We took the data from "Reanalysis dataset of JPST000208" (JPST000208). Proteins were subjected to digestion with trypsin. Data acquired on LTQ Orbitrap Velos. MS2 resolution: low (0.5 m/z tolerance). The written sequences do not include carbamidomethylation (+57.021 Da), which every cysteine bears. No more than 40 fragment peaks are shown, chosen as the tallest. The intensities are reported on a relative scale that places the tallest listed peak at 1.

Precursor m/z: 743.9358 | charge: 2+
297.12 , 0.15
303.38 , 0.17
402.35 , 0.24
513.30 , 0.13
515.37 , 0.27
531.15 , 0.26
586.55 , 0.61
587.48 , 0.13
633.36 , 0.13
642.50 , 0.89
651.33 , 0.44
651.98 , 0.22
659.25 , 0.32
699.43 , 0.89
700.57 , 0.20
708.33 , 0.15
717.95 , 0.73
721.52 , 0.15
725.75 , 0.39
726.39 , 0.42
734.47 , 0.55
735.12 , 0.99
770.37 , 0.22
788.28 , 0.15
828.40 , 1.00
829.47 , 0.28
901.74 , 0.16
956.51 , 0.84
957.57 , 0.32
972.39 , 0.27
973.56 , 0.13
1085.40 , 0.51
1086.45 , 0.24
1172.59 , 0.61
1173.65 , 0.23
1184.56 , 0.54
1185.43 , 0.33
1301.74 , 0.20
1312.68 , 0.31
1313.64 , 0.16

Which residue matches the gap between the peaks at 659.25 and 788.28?
Subtraction gives 129.03, which matches the residue mass of glutamate (E) (129.04).

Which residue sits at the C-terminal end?
Arginine [R].

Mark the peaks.
402.35 [y_3 +VKR], 515.37 [y_4 +L], 699.43 [y_6 +LA], 828.40 [y_7 +E], 956.51 [y_8 +K], 1172.59 [y_10 +SE], 1301.74 [y_11 +E], 651.33 [y_11^2], 531.15 [b_5], 659.25 [b_6 +K], 788.28 [b_7 +E], 972.39 [b_9 +LA], 1184.56 [b_11 +LV], 1312.68 [b_12 +K], 297.12 [b_3-H2O], 770.37 [b_7-H2O], 1085.40 [b_10 or y_9], 735.12 [precursor-H2O^2], 700.57 [y_6+i], 829.47 [y_7+i], 957.57 [y_8+i], 973.56 [b_9+i], 1173.65 [y_10+i], 1185.43 [b_11+i], 1313.64 [b_12+i]

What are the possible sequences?
GKESEKELALVKR, probability 0.99